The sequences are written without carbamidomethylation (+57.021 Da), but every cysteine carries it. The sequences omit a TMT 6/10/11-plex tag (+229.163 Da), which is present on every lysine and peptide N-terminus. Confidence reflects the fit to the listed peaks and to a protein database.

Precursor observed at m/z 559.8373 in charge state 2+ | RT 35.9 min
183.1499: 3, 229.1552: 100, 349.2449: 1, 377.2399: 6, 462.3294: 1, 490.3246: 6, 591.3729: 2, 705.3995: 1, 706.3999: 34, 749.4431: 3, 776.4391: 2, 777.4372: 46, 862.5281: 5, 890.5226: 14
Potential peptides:
* FITDAIPI 99%
Calculated mass: 1117.6586 Da
Error: +1.3 ppm
Explained intensity: 97%
Bonds covered: 6 of 7
From protein: Uncharacterized protein (CHLRE_13g575701v5, A8HT55)
Location: 61-68
Species: Chlamydomonas reinhardtii
Order not shown by the fragments: P7-I8
Peak assignments:
183.1499: 3 (unassigned), 229.1552: 100 (y_2), 349.2449: 1 (a_1), 377.2399: 6 (b_1), 462.3294: 1 (a_2), 490.3246: 6 (b_2), 591.3729: 2 (b_3), 705.3995: 1 (unassigned), 706.3999: 34 (b_4), 749.4431: 3 (a_5), 776.4391: 2 (unassigned), 777.4372: 46 (b_5), 862.5281: 5 (a_6), 890.5226: 14 (b_6)

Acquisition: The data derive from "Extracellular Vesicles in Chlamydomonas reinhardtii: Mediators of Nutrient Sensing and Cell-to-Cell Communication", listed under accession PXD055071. The material is from Chlamydomonas reinhardtii. Sample conditions: material: extracellular vesicles from culture medium. Enzymatic digestion was performed using trypsin. For these measurements the instrument was Orbitrap Fusion and fragmentation was done by HCD.